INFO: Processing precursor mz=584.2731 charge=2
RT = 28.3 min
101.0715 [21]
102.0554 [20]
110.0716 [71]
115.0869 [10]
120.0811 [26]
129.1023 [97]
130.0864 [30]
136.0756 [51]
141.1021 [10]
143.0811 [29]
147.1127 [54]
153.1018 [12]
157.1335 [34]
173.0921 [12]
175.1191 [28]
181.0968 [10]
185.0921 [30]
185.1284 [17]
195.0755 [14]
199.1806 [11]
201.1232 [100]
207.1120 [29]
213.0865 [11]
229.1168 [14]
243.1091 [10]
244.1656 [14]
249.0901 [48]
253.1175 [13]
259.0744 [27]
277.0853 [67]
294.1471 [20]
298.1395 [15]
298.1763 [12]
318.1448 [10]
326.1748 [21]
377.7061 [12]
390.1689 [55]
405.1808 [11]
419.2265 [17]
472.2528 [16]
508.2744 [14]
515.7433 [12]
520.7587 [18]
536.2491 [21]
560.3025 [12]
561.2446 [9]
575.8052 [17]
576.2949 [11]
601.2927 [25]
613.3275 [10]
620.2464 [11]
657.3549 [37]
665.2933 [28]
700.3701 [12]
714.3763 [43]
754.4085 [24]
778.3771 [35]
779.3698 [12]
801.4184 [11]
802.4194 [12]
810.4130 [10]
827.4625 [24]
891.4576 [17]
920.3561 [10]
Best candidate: M[Oxidation]ELLENQM[Oxidation]K 99%
Modified residues: oxidation on M1 and oxidation on M8
Calculated monoisotopic mass: 1166.5311 Da
Cleavages seen: 6 of 8
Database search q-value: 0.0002
Measured neutral mass: 1166.532 Da
Stretches of unproven order: M1-E2, N6-Q7
Peak annotations:
101.0715 [21] immonium Q
102.0554 [20] immonium E
110.0716 [71] ?
115.0869 [10] ?
120.0811 [26] ?
129.1023 [97] y1-H2O
130.0864 [30] y1-NH3
136.0756 [51] ?
141.1021 [10] ?
143.0811 [29] ?
147.1127 [54] y1
153.1018 [12] ?
157.1335 [34] ?
173.0921 [12] ?
175.1191 [28] ?
181.0968 [10] ?
185.0921 [30] ?
185.1284 [17] ?
195.0755 [14] ?
199.1806 [11] ?
201.1232 [100] ?
207.1120 [29] ?
213.0865 [11] b2-CH4SO
229.1168 [14] ?
243.1091 [10] ?
244.1656 [14] ?
249.0901 [48] a2
253.1175 [13] ?
259.0744 [27] b2-H2O
277.0853 [67] b2
294.1471 [20] y2
298.1395 [15] ?
298.1763 [12] ?
318.1448 [10] ?
326.1748 [21] ?
377.7061 [12] ?
390.1689 [55] b3
405.1808 [11] y3-NH3
419.2265 [17] ?
472.2528 [16] y4-CH4SO
508.2744 [14] ?
515.7433 [12] ?
520.7587 [18] ?
536.2491 [21] y4
560.3025 [12] ?
561.2446 [9] ?
575.8052 [17] ?
576.2949 [11] ?
601.2927 [25] y5-CH4SO
613.3275 [10] ?
620.2464 [11] ?
657.3549 [37] ?
665.2933 [28] y5
700.3701 [12] ?
714.3763 [43] y6-CH4SO
754.4085 [24] ?
778.3771 [35] y6
779.3698 [12] ?
801.4184 [11] ?
802.4194 [12] ?
810.4130 [10] ?
827.4625 [24] y7-CH4SO
891.4576 [17] y7
920.3561 [10] ?

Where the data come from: The specimen is from Drosophila melanogaster. Digest: trypsin. Fragmentation: HCD; instrument: Q Exactive.